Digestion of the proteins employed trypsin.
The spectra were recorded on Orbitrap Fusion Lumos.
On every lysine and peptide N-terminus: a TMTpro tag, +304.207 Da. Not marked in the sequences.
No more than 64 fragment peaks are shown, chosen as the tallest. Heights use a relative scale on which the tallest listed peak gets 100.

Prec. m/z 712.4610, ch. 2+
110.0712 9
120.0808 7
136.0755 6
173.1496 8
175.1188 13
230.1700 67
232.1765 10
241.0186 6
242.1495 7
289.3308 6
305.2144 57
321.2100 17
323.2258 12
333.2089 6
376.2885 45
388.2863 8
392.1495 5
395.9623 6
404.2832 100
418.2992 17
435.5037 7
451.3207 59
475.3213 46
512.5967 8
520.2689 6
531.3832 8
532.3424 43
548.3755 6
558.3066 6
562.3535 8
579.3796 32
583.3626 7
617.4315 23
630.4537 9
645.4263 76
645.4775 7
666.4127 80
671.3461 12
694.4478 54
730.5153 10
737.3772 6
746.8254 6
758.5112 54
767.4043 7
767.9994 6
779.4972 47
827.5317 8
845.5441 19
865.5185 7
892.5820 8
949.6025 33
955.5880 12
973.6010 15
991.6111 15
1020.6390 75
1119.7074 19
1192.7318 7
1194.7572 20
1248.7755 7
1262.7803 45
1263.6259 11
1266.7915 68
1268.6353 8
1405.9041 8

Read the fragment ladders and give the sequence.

The precursor at m/z 712.4610, charge 2+, has a neutral mass of 1422.907 Da.

y ions, from the C-terminus, starting at water plus a proton (19.018):
y1 451.3207: +432.3029 = K(+304.21)
y2 579.3796: +128.0589 = Q
y3 666.4127: +87.0331 = S
y4 779.4972: +113.0845 = L/I
y5 892.5820: +113.0848 = L/I
y6 949.6025: +57.0205 = G
y7 1020.6390: +71.0365 = A
What remains between the final y ion and the whole peptide (MH+)? 403.28 = V with the terminal +304.21

b ladder as read from the N-terminus, with a proton (1.007) as the base:
b1 404.2832: +403.2759 = V with the terminal +304.21
b2 475.3213: +71.0381 = A
b3 532.3424: +57.0211 = G
b4 645.4263: +113.0839 = L/I
b5 758.5112: +113.0849 = L/I
b6 845.5441: +87.0329 = S
b7 973.6010: +128.0569 = Q
From the last b ion to the whole peptide (MH+, less water): 432.30 = K(+304.21)

The matched peptide reads VAGLLSQK and has a calculated mass of 1422.906 Da. Caveat: nothing in these steps tells L from I.

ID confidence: 99%
Annotated peaks:
242.1495: int(AGL)
305.2144: cleaved tag
376.2885: a1
404.2832: b1
451.3207: y1
475.3213: b2
532.3424: b3
562.3535: y2-NH3
579.3796: y2
617.4315: a4
645.4263: b4
666.4127: y3
730.5153: a5
758.5112: b5
779.4972: y4
827.5317: b6-H2O
845.5441: b6
892.5820: y5
949.6025: y6
955.5880: b7-H2O
973.6010: b7
1020.6390: y7